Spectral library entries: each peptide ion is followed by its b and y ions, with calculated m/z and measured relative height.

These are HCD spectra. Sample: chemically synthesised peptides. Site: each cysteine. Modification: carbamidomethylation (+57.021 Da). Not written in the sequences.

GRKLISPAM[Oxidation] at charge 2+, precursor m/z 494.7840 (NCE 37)
166.053 100 y1
214.130 7 b2
237.090 23 y2
328.216 2 b6(2+)
334.143 36 y3
342.225 6 b3
376.742 14 b7(2+)
412.261 9 b8(2+)
421.175 9 y4
455.309 16 b4
568.393 28 b5
655.425 43 b6
752.478 5 b7
823.515 32 b8

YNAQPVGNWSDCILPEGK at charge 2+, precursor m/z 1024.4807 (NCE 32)
147.113 2 y1
204.134 22 y2
278.114 66 b2
333.177 6 y3
349.151 46 b3
430.230 100 y4
477.209 11 b4
543.314 22 y5
574.262 1 b5
656.398 2 y6
673.330 2 b6
786.380 15 y14(2+)
816.428 10 y7
844.395 1 b8
931.455 6 y8
1018.487 14 y9
1204.567 8 y10
1318.610 5 y11
1375.631 20 y12
1474.699 4 y13
1571.752 50 y14

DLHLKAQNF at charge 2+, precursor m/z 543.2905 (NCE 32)
166.086 29 y1
229.118 6 b2
280.129 23 y2
366.177 89 b3
403.730 10 b7(2+)
408.188 7 y3
429.235 100 y7(2+)
460.751 11 b8(2+)
479.261 35 b4
485.777 11 y8(2+)
607.320 28 y5
678.393 15 b6
720.404 41 y6
806.452 21 b7
857.463 17 y7
920.495 5 b8

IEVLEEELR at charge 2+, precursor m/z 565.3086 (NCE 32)
175.119 7 y1
243.134 100 b2
288.203 13 y2
342.202 20 b3
394.711 2 y6(2+)
417.246 6 y3
546.288 17 y4
675.331 37 y5
788.415 50 y6
887.483 64 y7
1016.526 17 y8

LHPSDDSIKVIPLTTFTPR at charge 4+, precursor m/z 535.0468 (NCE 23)
175.119 5 y1
251.150 66 b2
260.648 5 y4(2+)
272.172 11 y2
311.171 21 y5(2+)
361.695 13 y6(2+)
373.219 34 y3
434.907 13 b12(3+)
506.284 11 b14(3+)
520.288 68 y4
546.788 8 b10(2+)
603.330 100 b11(2+)
621.336 61 y5
629.679 5 y17(3+)
651.856 18 b12(2+)
675.365 8 y18(3+)
708.398 79 b13(2+)
722.383 26 y6
758.922 29 b14(2+)
809.446 11 b15(2+)
865.405 5 b8

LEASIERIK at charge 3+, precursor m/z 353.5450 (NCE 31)
147.113 20 y1
243.134 15 b2
260.197 5 y2
273.174 1 y4(2+)
329.716 24 y5(2+)
373.232 48 y6(2+)
401.203 1 b4
408.751 31 y7(2+)
416.298 26 y3
473.272 7 y8(2+)
545.341 100 y4
658.425 48 y5
745.457 66 y6
799.431 2 b7
816.494 8 y7

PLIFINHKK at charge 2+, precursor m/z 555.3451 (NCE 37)
147.113 10 y1
211.144 100 b2
275.208 11 y2
324.228 14 b3
393.735 4 y6(2+)
412.267 18 y3
450.277 3 y7(2+)
471.297 5 b4
506.819 1 y8(2+)
526.310 18 y4
639.394 17 y5
786.462 41 y6
899.546 36 y7
1012.630 12 y8

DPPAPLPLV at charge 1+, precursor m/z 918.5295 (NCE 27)
213.087 5 b2
310.140 11 b3
328.223 74 y3
381.177 36 b4
441.307 2 y4
478.230 11 b5
538.360 98 y5
591.314 100 b6
609.397 2 y6
688.366 4 b7
706.450 37 y7
801.451 27 b8
803.503 21 y8

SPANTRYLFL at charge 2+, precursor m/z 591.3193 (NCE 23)
132.102 14 y1
185.092 18 b2
256.129 14 b3
279.170 72 y2
370.172 8 b4
392.254 2 y3
395.696 7 b7(2+)
452.238 43 b8(2+)
471.220 3 b5
499.277 2 y8(2+)
525.772 100 b9(2+)
547.803 43 y9(2+)
555.318 3 y4
627.321 9 b6
711.419 7 y5
790.384 13 b7
812.466 13 y6
903.468 92 b8
926.509 26 y7
997.547 29 y8
1050.537 24 b9
1094.599 1 y9

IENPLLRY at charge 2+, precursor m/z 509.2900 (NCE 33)
182.081 4 y1
243.134 48 b2
331.205 17 y5(2+)
338.182 8 y2
357.177 9 b3
388.227 5 y6(2+)
451.266 13 y3
454.230 1 b4
564.350 10 y4
661.403 96 y5
775.446 100 y6
904.489 41 y7

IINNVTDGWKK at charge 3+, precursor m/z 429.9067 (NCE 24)
147.113 6 y1
227.175 17 b2
259.658 4 y4(2+)
275.208 4 y2
317.171 1 y5(2+)
341.218 2 b3
367.695 3 y6(2+)
417.229 2 y7(2+)
455.261 8 b4
474.251 8 y8(2+)
518.309 8 y4
531.272 100 y9(2+)
554.330 5 b5
587.814 72 y10(2+)
633.336 14 y5
734.383 37 y6
833.452 13 y7
947.495 6 y8
1061.537 2 y9

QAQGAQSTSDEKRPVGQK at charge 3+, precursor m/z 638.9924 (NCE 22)
200.103 37 b2
328.162 18 b3
406.759 6 y7(2+)
456.220 5 b5
471.280 8 y8(2+)
572.309 4 y10(2+)
622.833 11 y11(2+)
666.349 40 y12(2+)
730.379 61 y13(2+)
765.897 18 y14(2+)
794.408 100 y15(2+)
858.437 93 y16(2+)
893.956 23 y17(2+)

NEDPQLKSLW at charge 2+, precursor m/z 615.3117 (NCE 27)
205.097 58 y1
244.093 73 b2
318.181 8 y2
359.120 40 b3
405.213 2 y3
436.255 36 y7(2+)
456.173 2 b4
456.725 5 b8(2+)
493.769 7 y8(2+)
513.267 1 b9(2+)
533.308 24 y4
584.231 4 b5
646.392 14 y5
697.315 13 b6
774.451 6 y6
825.410 4 b7
871.504 100 y7
912.442 16 b8
986.531 37 y8
1025.526 32 b9
1115.573 1 y9

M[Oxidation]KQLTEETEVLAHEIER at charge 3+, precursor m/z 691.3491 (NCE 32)
175.119 45 y1
276.138 45 b2
304.162 9 y2
342.177 43 y5(2+)
377.696 21 y6(2+)
404.196 35 b3
417.246 19 y3
434.238 24 y7(2+)
438.710 5 b7(2+)
483.772 15 y8(2+)
489.234 7 b8(2+)
517.280 11 b4
546.288 39 y4
548.293 9 y9(2+)
553.755 15 b9(2+)
598.817 10 y10(2+)
603.290 12 b10(2+)
618.328 8 b5
663.338 15 y11(2+)
683.347 85 y5
727.860 13 y12(2+)
747.371 6 b6
754.384 100 y6
778.384 39 y13(2+)
828.401 4 b14(2+)
834.926 38 y14(2+)
867.468 83 y7
876.413 7 b7
898.955 23 y15(2+)
949.464 4 b16(2+)
963.002 4 y16(2+)
966.537 30 y8
977.461 6 b8
1095.579 18 y9
1106.503 14 b9
1196.627 14 y10
1205.572 6 b10
1325.670 9 y11
1454.712 7 y12
1555.760 7 y13